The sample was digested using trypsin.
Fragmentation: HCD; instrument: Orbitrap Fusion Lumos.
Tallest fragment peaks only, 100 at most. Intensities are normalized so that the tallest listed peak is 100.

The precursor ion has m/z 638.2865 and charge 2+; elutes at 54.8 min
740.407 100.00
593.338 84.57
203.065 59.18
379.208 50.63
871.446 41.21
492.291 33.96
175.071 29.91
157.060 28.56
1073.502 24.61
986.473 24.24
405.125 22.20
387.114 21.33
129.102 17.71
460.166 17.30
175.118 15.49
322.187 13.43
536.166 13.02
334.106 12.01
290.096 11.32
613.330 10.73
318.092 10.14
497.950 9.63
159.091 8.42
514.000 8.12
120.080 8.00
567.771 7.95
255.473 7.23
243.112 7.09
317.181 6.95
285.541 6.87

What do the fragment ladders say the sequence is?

Precursor m/z 638.2865, charge 2+, neutral mass 1274.558 Da.

y fragments, read from the C-terminus, starting with one water and one proton (19.018):
y1 175.118: +156.100 = R
y2 322.187: +147.069 = F
y3 379.208: +57.021 = G
y4 492.291: +113.083 = L/I
y5 593.338: +101.047 = T
y6 740.407: +147.069 = F
y7 871.446: +131.039 = M
y8 986.473: +115.027 = D
y9 1073.502: +87.029 = S
MH+ - last y ion: 202.06 = perhaps A + M, or D + S (order unknown)

b ions in order from the N-terminus, measured from a proton (1.007):
b2 203.065: +202.058 = perhaps A + M, or D + S (order unknown)
b3 290.096: +87.031 = S
b4 405.125: +115.029 = D
b5 536.166: +131.041 = M

These steps get as far as <202.058>SDMFTLGFR, leaving the gaps open. Mass does not tell L from I, so L stands for either.

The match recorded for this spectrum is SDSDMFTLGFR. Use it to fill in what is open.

202.058: SD, 202.059 by calculation
The peptide's calculated mass is 1274.560 Da.

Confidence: firm
Interpreted peaks: 120.080 immonium F, 175.071 a2, 175.118 y1, 203.065 b2, 290.096 b3, 318.092 internal DSD, 322.187 y2, 334.106 internal SDM, 379.208 y3, 387.114 b4-H2O, 405.125 b4, 492.291 y4, 536.166 b5, 593.338 y5, 740.407 y6, 871.446 y7, 986.473 y8, 1073.502 y9